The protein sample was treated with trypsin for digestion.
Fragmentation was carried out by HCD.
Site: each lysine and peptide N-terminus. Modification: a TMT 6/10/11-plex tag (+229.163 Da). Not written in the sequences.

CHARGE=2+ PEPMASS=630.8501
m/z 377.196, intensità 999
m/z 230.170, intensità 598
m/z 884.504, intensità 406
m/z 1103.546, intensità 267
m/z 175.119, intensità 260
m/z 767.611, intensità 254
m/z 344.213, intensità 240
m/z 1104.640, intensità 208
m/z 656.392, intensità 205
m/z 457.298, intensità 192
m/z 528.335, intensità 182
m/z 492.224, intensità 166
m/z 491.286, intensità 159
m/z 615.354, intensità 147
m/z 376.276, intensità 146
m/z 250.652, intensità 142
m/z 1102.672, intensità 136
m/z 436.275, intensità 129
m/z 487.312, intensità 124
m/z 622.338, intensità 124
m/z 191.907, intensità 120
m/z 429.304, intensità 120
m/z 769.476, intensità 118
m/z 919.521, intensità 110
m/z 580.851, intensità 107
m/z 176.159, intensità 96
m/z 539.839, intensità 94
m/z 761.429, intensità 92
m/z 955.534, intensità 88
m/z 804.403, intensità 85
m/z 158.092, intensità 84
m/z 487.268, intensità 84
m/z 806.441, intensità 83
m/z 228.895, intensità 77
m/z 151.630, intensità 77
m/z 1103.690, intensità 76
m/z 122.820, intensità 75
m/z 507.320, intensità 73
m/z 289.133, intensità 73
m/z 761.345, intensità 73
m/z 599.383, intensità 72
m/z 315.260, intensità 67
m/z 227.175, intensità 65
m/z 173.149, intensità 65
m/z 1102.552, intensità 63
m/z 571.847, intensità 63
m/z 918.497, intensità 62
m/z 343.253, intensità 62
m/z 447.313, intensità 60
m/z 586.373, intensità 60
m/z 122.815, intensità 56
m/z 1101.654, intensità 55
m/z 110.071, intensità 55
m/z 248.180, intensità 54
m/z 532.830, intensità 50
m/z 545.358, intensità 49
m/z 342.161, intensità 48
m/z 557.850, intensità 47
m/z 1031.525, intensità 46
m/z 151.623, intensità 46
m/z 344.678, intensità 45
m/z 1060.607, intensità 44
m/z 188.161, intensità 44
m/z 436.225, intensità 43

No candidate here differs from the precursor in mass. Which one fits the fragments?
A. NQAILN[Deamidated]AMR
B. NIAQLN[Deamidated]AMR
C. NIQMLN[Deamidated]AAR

B, peptide NIAQLN[Deamidated]AMR.

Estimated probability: 0.99
Assigned peaks:
377.196 y3
230.170 intact tag
884.504 b6
175.119 y1
344.213 b1
656.392 b4
457.298 b2
528.335 b3
492.224 y4
622.338 p-NH3^2+
429.304 a2
769.476 b5
955.534 b7
804.403 y7
158.092 y1-NH3
289.133 y2-NH3